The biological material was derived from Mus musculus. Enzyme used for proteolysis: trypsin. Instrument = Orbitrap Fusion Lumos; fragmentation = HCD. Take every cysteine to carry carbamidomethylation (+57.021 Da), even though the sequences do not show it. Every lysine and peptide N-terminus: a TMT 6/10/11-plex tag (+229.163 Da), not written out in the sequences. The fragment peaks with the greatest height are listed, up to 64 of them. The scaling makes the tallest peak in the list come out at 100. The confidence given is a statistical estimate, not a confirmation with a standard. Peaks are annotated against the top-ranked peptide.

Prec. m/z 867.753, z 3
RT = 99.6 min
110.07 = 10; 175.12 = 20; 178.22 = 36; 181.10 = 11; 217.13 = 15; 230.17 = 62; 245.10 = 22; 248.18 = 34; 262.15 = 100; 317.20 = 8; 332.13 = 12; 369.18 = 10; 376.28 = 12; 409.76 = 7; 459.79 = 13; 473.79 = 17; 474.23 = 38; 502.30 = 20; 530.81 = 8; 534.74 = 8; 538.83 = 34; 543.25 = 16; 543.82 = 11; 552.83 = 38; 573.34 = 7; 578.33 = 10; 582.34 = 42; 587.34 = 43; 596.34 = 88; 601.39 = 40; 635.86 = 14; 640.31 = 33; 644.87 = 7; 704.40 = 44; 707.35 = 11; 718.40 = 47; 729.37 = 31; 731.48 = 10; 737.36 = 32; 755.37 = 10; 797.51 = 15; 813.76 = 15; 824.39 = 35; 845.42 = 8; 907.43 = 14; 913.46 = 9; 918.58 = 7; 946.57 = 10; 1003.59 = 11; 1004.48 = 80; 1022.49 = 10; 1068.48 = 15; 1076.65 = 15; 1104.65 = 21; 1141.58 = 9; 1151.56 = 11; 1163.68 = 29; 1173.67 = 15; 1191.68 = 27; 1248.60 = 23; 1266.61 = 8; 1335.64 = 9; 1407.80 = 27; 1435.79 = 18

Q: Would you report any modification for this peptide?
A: Yes. Modification entry: oxidation on M12 and phosphorylation on S16.

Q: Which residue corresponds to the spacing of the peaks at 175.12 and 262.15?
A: Observed difference: 87.03. Matching residue: serine (S). Residue mass: 87.03.

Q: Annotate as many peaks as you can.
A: 262.15 -> y2 | 596.34 -> b8++ | 230.17 -> intact tag | 718.40 -> b10++ | 587.34 -> b8-H2O++ | 552.83 -> b7++ | 474.23 -> y4 | 824.39 -> y8-H3PO4 | 640.31 -> y6-H3PO4 | 737.36 -> y7-H3PO4 | 1163.68 -> a8 | 1407.80 -> a10 | 1191.68 -> b8 | 245.10 -> int(PM[+15.9949]) | 1104.65 -> b7 | 175.12 -> y1 | 502.30 -> b6++ | 1435.79 -> b10 | 473.79 -> b5++ | 543.25 -> y5-H3PO4 | 1076.65 -> a7 | 1068.48 -> y10-H3PO4 | 1173.67 -> b8-H2O | 635.86 -> b9-H2O++ | 332.13 -> int(PM[+15.9949]S) | 1003.59 -> b6 | 543.82 -> b7-H2O++ | 731.48 -> b3 | 946.57 -> b5 | 369.18 -> y7-H3PO4++ | 317.20 -> b1 | 534.74 -> y10-H3PO4++ | 409.76 -> b4++ | 918.58 -> a5 | 644.87 -> b9++

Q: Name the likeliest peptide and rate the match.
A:
1. SKGSQGTSPFPM[+15.9949]SPPS[+79.9663]PDSR (98%)

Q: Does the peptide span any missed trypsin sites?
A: 1 in total, after K2.